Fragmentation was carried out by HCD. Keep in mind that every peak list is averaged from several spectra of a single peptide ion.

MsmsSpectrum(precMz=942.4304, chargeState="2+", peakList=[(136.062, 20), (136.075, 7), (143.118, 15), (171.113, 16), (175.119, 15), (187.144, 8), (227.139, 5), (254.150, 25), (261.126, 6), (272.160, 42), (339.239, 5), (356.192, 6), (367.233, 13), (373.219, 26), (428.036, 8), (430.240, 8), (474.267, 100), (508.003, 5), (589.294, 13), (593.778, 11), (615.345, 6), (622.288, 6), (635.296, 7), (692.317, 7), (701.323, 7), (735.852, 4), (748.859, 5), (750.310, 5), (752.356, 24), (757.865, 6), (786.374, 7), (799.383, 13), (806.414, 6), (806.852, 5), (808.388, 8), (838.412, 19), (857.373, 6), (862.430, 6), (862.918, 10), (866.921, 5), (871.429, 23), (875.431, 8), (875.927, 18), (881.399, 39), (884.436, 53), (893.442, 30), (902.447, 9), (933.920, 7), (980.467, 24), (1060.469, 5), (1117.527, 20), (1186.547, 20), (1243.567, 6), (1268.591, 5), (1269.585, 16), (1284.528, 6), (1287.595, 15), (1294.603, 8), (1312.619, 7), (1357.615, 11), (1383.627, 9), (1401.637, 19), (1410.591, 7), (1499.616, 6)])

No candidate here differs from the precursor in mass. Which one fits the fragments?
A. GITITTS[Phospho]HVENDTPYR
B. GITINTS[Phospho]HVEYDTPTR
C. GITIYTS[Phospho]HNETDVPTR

B; GITINTS[Phospho]HVEYDTPTR. b and y ions with a match: 7 for A, 16 for B and 8 for C.

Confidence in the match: 99%
Ion assignments: Y immonium 136.075, a2 143.118, b2 171.113, y1 175.119, b3-H2O 254.150, b3 272.160, y3-NH3 356.192, b4-H2O 367.233, y3 373.219, y4 474.267, y5 589.294, y10-H3PO4^2 593.778, y12-H3PO4^2 701.323, y12^2 750.310, y6 752.356, y13-H3PO4^2 757.865, b8-H3PO4 806.414, y13^2 806.852, y14-H3PO4^2 808.388, y14^2 857.373, y7 881.399, parent-H3PO4^2 893.442, parent-NH3^2 933.920, y8 980.467, y9 1117.527, y10-H3PO4 1186.547, y10 1284.528, y11-H3PO4 1287.595, b12-H3PO4 1312.619, y12-H3PO4 1401.637, b12 1410.591, y12 1499.616